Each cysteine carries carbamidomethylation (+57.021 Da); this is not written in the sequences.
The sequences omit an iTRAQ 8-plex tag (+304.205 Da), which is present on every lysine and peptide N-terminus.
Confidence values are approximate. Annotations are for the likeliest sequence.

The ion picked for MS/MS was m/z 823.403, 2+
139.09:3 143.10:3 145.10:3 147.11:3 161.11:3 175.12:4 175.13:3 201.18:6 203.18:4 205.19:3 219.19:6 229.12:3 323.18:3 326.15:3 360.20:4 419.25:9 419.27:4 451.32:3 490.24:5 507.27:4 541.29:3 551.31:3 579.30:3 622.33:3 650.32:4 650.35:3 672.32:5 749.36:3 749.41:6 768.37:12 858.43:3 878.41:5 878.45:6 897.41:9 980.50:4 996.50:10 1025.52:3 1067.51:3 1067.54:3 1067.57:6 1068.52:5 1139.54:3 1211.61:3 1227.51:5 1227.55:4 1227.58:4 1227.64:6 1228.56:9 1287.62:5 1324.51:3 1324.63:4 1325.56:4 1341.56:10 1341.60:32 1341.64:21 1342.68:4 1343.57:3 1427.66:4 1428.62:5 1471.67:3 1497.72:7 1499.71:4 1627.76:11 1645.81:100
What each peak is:
  175.12 y1
  360.20 y3
  507.27 y4
  768.37 y6
  897.41 y7
  996.50 y8
  1067.54 y9
  1227.55 y10
  419.25 b1
  579.30 b2
  650.32 b3
  749.41 b4
  1025.52 b6
  1139.54 b7
  1471.67 b10
  490.24 y4-NH3
  622.33 a3
  1645.81 precursor
Peptide matches:
* NCAVEFNFGQR: very high
Cleavages seen: 9 of 10 | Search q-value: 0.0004 | Protein's organism: Felis catus | Neutral mass: 1644.791 Da | Residues the ladder does not order: G9-Q10

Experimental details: Sample: Felis catus. Recorded for this sample: time: 7 days post-infection. Protease for the digest: trypsin. The mass spectrometer used for acquisition was TripleTOF 5600.